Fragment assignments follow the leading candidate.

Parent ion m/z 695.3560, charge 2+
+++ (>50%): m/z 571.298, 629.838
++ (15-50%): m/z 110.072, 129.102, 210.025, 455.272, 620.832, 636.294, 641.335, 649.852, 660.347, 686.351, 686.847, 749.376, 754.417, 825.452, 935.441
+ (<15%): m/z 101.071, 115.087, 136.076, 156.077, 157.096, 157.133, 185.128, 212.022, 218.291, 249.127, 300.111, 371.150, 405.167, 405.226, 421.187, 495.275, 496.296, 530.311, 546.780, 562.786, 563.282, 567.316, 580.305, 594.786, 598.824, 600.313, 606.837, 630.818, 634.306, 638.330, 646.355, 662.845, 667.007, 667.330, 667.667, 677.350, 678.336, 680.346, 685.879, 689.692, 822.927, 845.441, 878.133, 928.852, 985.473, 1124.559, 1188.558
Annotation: 249.127 y2; 405.226 y3; 636.294 y5; 749.376 y6; 935.441 y8; 185.128 b2; 455.272 b4; 641.335 b6; 754.417 b7; 825.452 b8; 985.473 b9; 571.298 b10²⁺; 620.832 b11²⁺; 1188.558 y10-NH3; 594.786 y10-NH3²⁺; 1124.559 b10-NH3; 562.786 b10-NH3²⁺; 157.133 a2; 686.351 precursor-H2O²⁺; 686.847 precursor-NH3²⁺; 563.282 b10-NH3²⁺ iso1
Leading candidate: IANRGEIAC[Carbamidomethyl]RVM
Probability: 99%
Share of listed intensity explained: 47%; Neutral mass: 1388.697 Da; Termini: one end was not made by the enzyme

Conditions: Species sampled: Homo sapiens. Sarkosyl-insoluble filaments were extracted from cortex of individuals with FTLD-TDP Type C and analysed by chymotryptic peptide mass spectrometry. The aim was to identify the proteins that make up the filaments, including ANXA11 together with TDP-43. Runs are STAGE-tip peptide fractions from two individuals. Recorded for this sample: material: prefrontal cortex, sarkosyl-insoluble filament extract; clinical group: FTLD-TDP type C; extract: sarkosyl-insoluble, chymotrypsin digest; fraction: 4. Proteolysis: chymotrypsin. Fragment spectra were generated by HCD and measured on Q Exactive Plus.